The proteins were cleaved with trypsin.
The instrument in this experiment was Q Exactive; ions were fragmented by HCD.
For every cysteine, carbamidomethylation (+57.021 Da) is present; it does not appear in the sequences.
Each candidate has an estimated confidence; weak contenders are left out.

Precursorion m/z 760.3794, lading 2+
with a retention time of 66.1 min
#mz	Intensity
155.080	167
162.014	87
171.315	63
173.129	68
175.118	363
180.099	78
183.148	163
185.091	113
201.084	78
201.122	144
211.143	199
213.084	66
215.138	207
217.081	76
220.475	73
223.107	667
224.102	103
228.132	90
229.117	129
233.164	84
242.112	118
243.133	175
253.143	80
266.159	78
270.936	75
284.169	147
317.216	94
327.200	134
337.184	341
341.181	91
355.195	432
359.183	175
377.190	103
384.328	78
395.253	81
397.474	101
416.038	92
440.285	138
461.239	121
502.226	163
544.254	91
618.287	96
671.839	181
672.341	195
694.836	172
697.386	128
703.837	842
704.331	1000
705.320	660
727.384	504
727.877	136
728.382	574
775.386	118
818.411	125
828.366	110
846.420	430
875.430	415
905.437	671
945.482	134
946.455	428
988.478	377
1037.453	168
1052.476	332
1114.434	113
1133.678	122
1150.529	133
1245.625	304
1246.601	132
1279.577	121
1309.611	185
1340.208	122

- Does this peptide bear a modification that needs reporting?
  Yep: oxidation on M6.

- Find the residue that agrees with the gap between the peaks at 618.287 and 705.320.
  The observed gap, 87.033, agrees with the residue mass of serine (S), 87.032.

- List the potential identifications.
  LPGSIM[+15.9949]SLSNTGGGGR (0.99)

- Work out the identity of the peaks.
  175.118 = y1, 183.148 = a2, 211.143 = b2, 224.102 = internal PGS-H2O, 242.112 = internal PGS, 327.200 = a4, 337.184 = b4-H2O, 355.195 = b4, 461.239 = internal IM[+15.9949]SL, 618.287 = y7, 671.839 = y15-CH4SO++, 672.341 = y15-CH4SO++ 13C, 694.836 = y15-H2O++, 703.837 = y15++, 705.320 = y8, 728.382 = precursor-CH4SO++, 818.411 = y9, 905.437 = y10, 988.478 = y11-CH4SO, 1052.476 = y11, 1309.611 = y14

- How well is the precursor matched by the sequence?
  The error is -1.2 ppm relative to the theoretical m/z of 760.3803.